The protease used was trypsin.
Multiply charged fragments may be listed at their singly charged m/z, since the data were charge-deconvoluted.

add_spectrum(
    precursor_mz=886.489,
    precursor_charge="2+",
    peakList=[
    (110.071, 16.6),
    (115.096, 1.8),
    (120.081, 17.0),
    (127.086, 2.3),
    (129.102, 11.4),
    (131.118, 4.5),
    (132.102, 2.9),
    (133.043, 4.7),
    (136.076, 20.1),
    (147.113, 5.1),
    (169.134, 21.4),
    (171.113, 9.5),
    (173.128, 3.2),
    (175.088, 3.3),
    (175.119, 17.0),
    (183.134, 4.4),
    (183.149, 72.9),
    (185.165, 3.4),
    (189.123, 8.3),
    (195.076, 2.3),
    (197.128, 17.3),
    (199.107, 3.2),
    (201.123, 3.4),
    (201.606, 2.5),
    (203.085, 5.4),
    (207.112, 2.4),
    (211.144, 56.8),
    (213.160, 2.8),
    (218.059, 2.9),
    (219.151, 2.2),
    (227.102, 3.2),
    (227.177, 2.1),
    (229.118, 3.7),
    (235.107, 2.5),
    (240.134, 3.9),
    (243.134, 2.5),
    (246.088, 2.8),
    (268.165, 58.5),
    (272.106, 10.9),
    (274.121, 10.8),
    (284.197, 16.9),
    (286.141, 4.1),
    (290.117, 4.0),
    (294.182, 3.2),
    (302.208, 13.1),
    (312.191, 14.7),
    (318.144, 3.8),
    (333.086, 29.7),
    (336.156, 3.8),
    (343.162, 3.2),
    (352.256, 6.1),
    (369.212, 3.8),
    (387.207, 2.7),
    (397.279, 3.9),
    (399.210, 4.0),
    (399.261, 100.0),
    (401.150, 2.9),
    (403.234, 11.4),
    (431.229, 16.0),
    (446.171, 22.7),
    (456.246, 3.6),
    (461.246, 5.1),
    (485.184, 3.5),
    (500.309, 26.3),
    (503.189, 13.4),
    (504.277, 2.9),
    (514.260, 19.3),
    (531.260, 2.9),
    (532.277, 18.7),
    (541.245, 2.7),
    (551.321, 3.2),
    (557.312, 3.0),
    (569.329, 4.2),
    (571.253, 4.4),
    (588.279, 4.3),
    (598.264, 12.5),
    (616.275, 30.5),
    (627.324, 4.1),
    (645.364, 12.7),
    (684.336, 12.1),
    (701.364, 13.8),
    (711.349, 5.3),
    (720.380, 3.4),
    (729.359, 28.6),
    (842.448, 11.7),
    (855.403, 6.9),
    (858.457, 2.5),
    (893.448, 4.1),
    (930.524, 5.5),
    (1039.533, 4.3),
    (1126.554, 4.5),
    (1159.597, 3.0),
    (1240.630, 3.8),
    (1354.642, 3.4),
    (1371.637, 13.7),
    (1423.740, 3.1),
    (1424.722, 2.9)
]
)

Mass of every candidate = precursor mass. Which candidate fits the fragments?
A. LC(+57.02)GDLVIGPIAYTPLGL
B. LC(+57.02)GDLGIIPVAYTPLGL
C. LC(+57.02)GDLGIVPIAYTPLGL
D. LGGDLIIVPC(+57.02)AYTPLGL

B, which is LC(+57.02)GDLGIIPVAYTPLGL. Matched b and y ions by option: 7 for A, 11 for B, 9 for C and 9 for D.

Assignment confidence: very strong
Peak identities:
y1: 132.102
C(cam) immonium: 133.043
Y immonium: 136.076
y2-18: 171.113
y2: 189.123
internal PVA: 268.165
b2: 274.121
y3-18: 284.197
internal GDL: 286.141
internal TPL-18: 294.182
y3: 302.208
internal TPL: 312.191
internal AYT-18: 318.144
internal C(+57.02)GD: 333.086
internal AYT: 336.156
internal GDLG: 343.162
internal TPLG: 369.212
internal LGII: 397.279
y4: 399.261
internal PVAY: 431.229
b4: 446.171
y5: 500.309
internal PVAYT: 532.277
b5-18: 541.245
a6: 588.279
b6-18: 598.264
b6: 616.275
y6-18: 645.364
a7: 701.364
b7-18: 711.349
b7: 729.359
b8: 842.448
y9: 930.524